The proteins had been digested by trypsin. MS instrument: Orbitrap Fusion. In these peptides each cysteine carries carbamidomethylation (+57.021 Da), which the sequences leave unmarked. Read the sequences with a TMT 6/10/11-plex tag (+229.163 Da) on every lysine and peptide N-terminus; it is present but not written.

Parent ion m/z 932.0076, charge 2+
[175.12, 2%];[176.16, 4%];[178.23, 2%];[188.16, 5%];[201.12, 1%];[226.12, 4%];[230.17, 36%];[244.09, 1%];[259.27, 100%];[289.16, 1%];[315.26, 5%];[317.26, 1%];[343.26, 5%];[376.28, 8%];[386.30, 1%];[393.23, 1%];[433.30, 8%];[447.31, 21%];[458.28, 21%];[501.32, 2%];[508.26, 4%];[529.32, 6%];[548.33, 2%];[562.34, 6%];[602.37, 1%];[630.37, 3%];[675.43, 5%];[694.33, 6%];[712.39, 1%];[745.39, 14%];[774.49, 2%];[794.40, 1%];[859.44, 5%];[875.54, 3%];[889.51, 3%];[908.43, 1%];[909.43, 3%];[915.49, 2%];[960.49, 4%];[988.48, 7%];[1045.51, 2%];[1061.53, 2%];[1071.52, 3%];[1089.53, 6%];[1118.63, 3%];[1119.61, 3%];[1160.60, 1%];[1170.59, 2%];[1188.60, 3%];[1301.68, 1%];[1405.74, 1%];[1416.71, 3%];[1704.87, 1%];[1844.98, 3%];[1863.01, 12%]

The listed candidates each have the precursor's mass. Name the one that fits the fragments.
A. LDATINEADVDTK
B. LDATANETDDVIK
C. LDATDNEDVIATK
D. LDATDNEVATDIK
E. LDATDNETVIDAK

E; LDATDNETVIDAK. Number of matched b and y ions: 6 for A, 6 for B, 11 for C, 11 for D and 19 for E.

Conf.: very strong
Interpreted peaks:
| m/z | ion |
|---|---|
| 230.17 | intact tag |
| 315.26 | a_1 |
| 343.26 | b_1 |
| 376.28 | y_1 |
| 447.31 | y_2 |
| 458.28 | b_2 |
| 501.32 | a_3 |
| 529.32 | b_3 |
| 562.34 | y_3 |
| 602.37 | a_4 |
| 630.37 | b_4 |
| 675.43 | y_4 |
| 745.39 | b_5 |
| 774.49 | y_5 |
| 859.44 | b_6 |
| 875.54 | y_6 |
| 960.49 | a_7 |
| 988.48 | b_7 |
| 1061.53 | a_8 |
| 1071.52 | b_8-H2O |
| 1089.53 | b_8 |
| 1118.63 | y_8 |
| 1160.60 | a_9 |
| 1170.59 | b_9-H2O |
| 1188.60 | b_9 |
| 1301.68 | b_10 |
| 1405.74 | y_11 |
| 1416.71 | b_11 |
| 1863.01 | precursor |